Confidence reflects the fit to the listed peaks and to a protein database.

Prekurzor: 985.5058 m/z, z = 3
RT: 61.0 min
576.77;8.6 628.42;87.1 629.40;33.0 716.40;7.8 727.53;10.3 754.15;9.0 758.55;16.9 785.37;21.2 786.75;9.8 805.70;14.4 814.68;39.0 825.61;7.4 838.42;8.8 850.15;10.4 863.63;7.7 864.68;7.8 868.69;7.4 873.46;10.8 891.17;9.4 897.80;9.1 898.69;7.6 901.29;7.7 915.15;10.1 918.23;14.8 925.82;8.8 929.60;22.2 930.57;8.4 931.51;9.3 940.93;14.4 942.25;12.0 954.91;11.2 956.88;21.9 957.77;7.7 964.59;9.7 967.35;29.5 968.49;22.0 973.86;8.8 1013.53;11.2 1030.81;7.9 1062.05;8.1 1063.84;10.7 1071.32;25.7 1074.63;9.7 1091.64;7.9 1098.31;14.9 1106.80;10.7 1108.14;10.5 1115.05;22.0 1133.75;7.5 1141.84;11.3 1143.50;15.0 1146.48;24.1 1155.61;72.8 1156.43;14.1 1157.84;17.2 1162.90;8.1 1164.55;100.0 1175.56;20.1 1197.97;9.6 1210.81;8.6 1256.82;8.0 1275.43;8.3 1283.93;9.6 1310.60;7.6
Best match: AVEGN(+0.98)TALANKSVEELVADLN(+0.98)SVPENIR
Est. probability: 55%
Could also be: AVEGNTALAN(+0.98)KSVEELVADLN(+0.98)SVPENIR (20%); anything else (25%)
The site of the modification is ambiguous.
Neutral mass: 2953.496 Da
Labelled peaks for the first candidate: 628.42 -> y5; 629.40 -> y5 isotope; 727.53 -> y6; 814.68 -> y7 or b16²⁺; 850.15 -> y15²⁺; 929.60 -> y8; 930.57 -> y8 isotope; 1071.32 -> b21²⁺; 1115.05 -> b22²⁺; 1157.84 -> y10 or b12; 1164.55 -> b23²⁺; 1256.82 -> b13

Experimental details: The sample comes from Bacillus subtilis subsp. subtilis str. 168. The digestion used trypsin. MS2 fragmentation method: CID. Fragment masses are of low resolution, good to about 0.5 m/z.